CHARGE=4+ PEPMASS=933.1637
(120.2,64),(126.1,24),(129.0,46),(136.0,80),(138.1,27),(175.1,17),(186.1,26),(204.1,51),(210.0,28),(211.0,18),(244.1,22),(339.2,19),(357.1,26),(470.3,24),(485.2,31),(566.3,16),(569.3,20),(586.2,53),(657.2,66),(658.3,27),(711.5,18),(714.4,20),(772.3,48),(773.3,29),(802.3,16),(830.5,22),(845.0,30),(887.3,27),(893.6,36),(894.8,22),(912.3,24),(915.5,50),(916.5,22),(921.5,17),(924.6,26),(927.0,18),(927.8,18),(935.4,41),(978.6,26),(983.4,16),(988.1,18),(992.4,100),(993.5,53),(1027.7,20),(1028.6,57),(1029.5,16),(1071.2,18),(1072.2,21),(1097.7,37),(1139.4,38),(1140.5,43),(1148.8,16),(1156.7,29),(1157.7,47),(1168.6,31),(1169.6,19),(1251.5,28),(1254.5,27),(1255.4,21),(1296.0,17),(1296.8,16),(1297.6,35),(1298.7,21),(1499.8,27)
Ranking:
#1 GPQGHQGPAGPPGP[Oxidation]P[Oxidation]GPP[Oxidation]GPP[Oxidation]GVSGGGYDFGYDGDFYR - 0.25
#2 GPQGHQGPAGPP[Oxidation]GPP[Oxidation]GP[Oxidation]PGPP[Oxidation]GVSGGGYDFGYDGDFYR - 0.20
#3 GPQGHQGPAGPPGPP[Oxidation]GP[Oxidation]P[Oxidation]GPP[Oxidation]GVSGGGYDFGYDGDFYR - 0.10
#4 GPQGHQGPAGPP[Oxidation]GP[Oxidation]P[Oxidation]GPPGPP[Oxidation]GVSGGGYDFGYDGDFYR - 0.10
The doubt is over which residue is modified.
Observed mass: 3728.626 Da
Explained peaks for the first candidate:
120.2	imm. F
136.0	imm. Y
175.1	y1
485.2	y3
657.2	y5
658.3	y5 iso1
711.5	b16 2+
772.3	y6
773.3	y6 iso1
802.3	a9
830.5	b9
845.0	b19 2+
887.3	b10
893.6	b20 2+
935.4	y7
978.6	b22 2+
992.4	y8
993.5	y8 iso1
1139.4	y9
1251.5	b14
1254.5	y10
1255.4	y10 iso1
1296.0	b29 2+

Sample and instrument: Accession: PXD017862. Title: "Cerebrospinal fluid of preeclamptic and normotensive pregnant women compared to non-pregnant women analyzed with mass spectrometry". organism=Homo sapiens. Conditions of this sample: material: cerebrospinal fluid; clinical group: non-pregnant. Protease for the digest: trypsin. MS2 spectra: HCD, acquired on Orbitrap Fusion Lumos. The fragment scans are low resolution (about ±0.5 m/z).